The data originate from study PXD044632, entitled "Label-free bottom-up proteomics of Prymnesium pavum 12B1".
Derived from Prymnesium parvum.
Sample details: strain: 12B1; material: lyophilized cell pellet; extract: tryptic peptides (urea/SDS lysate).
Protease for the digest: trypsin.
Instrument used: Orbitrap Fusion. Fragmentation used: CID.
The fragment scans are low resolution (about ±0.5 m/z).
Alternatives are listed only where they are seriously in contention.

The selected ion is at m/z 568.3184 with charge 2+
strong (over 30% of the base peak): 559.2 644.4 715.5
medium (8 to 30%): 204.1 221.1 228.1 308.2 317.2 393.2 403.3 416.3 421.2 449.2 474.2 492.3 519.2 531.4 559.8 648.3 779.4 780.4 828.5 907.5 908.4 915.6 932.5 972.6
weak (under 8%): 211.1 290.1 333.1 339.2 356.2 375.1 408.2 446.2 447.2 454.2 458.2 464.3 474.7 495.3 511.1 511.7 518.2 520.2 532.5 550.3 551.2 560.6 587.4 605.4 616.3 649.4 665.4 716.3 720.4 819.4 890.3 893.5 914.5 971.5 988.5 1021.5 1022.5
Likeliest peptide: YGSLALDVIGK (almost certain)
PTMs: none
Matched intensity: 74%
Precursor neutral mass: 1134.622 Da
Stretches of unproven order: G10-K11
Marked peaks: y2 204.1, b2 221.1, b3-H2O 290.1, b3 308.2, y3 317.2, a4 393.2, b4-H2O 403.3, y4 416.3, b4 421.2, y9-H2O 2+ 449.2, a5 464.3, b5-H2O 474.2, b5 492.3, y5 531.4, y5 M+1 532.5, precursor-H2O 2+ 559.2, b6-H2O 587.4, b6 605.4, y6 644.4, y7 715.5, y7 M+1 716.3, b7 720.4, b8 819.4, y8 828.5, b9-H2O 914.5, y9 915.6, b9 932.5, b10-H2O 971.5, y10 972.6